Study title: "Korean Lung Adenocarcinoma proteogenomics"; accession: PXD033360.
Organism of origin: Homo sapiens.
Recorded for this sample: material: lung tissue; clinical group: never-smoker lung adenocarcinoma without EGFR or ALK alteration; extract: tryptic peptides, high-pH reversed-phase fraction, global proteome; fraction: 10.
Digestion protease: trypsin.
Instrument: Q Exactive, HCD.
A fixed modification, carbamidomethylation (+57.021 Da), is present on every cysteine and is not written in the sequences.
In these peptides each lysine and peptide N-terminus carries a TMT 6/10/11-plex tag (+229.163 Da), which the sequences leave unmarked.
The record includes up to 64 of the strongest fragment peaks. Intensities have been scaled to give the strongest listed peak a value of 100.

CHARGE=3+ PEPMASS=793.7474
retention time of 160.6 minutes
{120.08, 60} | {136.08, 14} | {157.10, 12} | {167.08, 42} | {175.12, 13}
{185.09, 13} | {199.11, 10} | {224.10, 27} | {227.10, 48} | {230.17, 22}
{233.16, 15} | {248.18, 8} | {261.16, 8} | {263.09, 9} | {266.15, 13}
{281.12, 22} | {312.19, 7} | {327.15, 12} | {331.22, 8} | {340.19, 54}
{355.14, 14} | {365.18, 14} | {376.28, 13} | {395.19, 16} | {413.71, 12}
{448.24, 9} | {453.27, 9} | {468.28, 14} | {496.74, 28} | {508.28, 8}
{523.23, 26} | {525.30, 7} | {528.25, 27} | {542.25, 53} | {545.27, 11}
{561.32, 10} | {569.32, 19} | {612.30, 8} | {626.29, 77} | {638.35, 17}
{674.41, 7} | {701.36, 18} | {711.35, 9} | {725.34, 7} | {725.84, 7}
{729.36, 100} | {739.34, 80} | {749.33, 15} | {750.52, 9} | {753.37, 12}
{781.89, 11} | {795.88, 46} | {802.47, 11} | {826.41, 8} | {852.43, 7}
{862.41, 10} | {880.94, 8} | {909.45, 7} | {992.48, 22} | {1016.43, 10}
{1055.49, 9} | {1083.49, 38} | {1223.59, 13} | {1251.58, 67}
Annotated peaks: 120.08 -> Imm-F | 157.10 -> internal-PS-CO | 167.08 -> internal-PS-H2O | 185.09 -> internal-PS | 199.11 -> internal-PE-CO | 227.10 -> internal-PE | 230.17 -> tag ion | 261.16 -> y2-H2O | 266.15 -> internal-PAP | 331.22 -> b1 | 340.19 -> internal-PEL | 355.14 -> internal-CPP | 365.18 -> b4++ | 395.19 -> internal-PAPE | 413.71 -> b5++ | 453.27 -> internal-PELL | 468.28 -> b2 | 508.28 -> internal-PAPEL | 523.23 -> internal-PPCPA | 542.25 -> b7++ | 569.32 -> b3 | 626.29 -> b9++ | 701.36 -> a4 | 711.35 -> b4-H2O | 729.36 -> b4 | 739.34 -> b11++ | 795.88 -> b12++ | 826.41 -> b5 | 852.43 -> b13++ | 880.94 -> b14++ | 909.45 -> b15++ | 992.48 -> b17-H2O++ | 1055.49 -> a7 | 1083.49 -> b7 | 1223.59 -> a9 | 1251.58 -> b9
Best match: THTCPPCPAPELLGGPSVFL, fairly confident
PTMs: only the fixed ones; Mass error: +10.0 ppm; Intensity explained: 73%; Bond coverage: 12 of 19; Precursor neutral mass: 2378.220 Da; Specificity: one end was not made by the enzyme; Order taken from the database: P6-C7, P8-A9, P10-E11, P16-L20